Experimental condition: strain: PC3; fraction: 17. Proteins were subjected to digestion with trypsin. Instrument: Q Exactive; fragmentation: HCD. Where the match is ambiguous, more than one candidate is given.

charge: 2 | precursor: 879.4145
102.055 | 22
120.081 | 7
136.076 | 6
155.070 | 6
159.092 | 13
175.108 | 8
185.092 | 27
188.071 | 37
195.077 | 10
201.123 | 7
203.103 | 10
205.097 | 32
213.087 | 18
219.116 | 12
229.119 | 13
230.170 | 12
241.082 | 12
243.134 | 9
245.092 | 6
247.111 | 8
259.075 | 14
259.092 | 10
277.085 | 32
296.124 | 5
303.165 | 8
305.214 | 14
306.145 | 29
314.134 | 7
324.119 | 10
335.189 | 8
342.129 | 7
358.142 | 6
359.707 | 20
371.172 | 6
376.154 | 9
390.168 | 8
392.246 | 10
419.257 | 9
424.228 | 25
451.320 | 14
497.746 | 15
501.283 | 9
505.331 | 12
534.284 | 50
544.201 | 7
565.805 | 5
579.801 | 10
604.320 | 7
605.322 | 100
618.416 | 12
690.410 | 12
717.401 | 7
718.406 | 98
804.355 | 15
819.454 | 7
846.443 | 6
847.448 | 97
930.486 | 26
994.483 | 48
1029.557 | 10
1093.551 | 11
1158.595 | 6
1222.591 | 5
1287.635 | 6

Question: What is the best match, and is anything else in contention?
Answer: [+304.2071]-NDALEM[+15.9949]VEETTW (confidence 0.99)

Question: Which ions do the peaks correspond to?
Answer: 205.097 -> y1, 306.145 -> y2, 419.257 -> b1, 534.284 -> b2, 605.322 -> b3, 718.406 -> b4, 847.448 -> b5, 994.483 -> b6, 1093.551 -> b7, 1222.591 -> b8, 930.486 -> b6-CH4SO, 1029.557 -> b7-CH4SO, 1158.595 -> b8-CH4SO, 1287.635 -> b9-CH4SO, 690.410 -> a4, 819.454 -> a5, 175.108 -> TT-CO internal, 185.092 -> TT-H2O internal, 201.123 -> VE-CO internal, 203.103 -> TT internal, 219.116 -> M[+15.9949]V-CO internal, 229.119 -> VE internal, 241.082 -> EE-H2O internal, 243.134 -> LE internal, 247.111 -> M[+15.9949]V internal, 259.075 -> EM[+15.9949]-H2O internal, 259.092 -> EE internal, 277.085 -> EM[+15.9949] internal, 358.142 -> EM[+15.9949]V-H2O internal, 376.154 -> EM[+15.9949]V internal, 390.168 -> LEM[+15.9949] internal, 102.055 -> Imm-E, 159.092 -> Imm-W, 305.214 -> whole tag

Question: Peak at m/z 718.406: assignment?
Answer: m/z 718.406 is due to b4, that is, the first 4 residues (NDAL), charge 1+.

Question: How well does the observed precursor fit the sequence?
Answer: Calculation gives m/z 879.4148, hence an error of -0.3 ppm.

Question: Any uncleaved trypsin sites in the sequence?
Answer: There are none.